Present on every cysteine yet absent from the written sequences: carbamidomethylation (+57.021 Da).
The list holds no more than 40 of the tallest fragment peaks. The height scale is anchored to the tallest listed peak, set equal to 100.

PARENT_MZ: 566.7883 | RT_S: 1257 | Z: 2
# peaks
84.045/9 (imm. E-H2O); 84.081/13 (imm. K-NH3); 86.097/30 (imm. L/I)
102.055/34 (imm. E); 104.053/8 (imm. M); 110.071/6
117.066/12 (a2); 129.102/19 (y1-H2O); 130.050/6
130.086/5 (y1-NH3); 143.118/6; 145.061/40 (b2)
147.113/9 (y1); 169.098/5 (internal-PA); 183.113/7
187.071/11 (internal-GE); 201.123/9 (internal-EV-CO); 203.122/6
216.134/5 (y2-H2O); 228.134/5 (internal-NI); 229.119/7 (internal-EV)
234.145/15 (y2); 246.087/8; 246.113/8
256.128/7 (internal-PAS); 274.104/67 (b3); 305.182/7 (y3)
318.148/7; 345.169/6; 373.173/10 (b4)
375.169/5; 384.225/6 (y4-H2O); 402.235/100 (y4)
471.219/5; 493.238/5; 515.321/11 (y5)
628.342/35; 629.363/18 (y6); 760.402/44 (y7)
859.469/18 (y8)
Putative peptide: SGEVMNIPASK (confidence 99%)
Modifications: none; Calculated mass: 1131.5594 Da; Mass error: +2.3 ppm; Explained intensity: 83%; Protein's organism: Anaerostipes caccae; Observed mass: 1131.562 Da

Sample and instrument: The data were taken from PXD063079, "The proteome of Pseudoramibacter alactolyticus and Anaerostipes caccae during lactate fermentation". The study's record names Anaerostipes caccae and Pseudoramibacter alactolyticus. Sample conditions: material: cells; time: mid-exponential phase. The sample was digested using trypsin. The peptide ions were fragmented by HCD; the mass spectrometer was Q Exactive.